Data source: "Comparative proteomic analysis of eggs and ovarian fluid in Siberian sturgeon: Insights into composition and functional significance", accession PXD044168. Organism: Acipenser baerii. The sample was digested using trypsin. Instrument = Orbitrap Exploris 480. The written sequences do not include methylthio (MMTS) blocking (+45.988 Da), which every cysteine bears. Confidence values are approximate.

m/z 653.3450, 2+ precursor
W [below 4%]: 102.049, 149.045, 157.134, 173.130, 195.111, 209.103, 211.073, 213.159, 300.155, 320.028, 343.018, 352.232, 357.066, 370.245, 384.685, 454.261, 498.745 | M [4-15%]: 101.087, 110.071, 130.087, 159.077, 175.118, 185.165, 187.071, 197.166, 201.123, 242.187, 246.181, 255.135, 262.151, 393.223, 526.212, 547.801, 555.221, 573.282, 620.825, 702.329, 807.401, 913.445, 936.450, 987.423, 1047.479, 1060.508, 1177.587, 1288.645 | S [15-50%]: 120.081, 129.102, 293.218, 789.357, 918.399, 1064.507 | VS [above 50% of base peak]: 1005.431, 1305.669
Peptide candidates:
1) KLQEDGNQFVK | 99%
Theoretical neutral mass: 1304.6725 Da
Precursor mass error: +2.3 ppm
Observed mass: 1304.675 Da
Fragment matches:
y1-H2O	129.102
y9	1064.507
Imm-F	120.081
y10	1177.587
y8	936.450
b8	913.445
y9-NH3	1047.479
b9	1060.508
y7	807.401
y1-NH3	130.087
y2	246.181
b2	242.187
b3	370.245
b3-H2O	352.232
b7-NH3++	384.685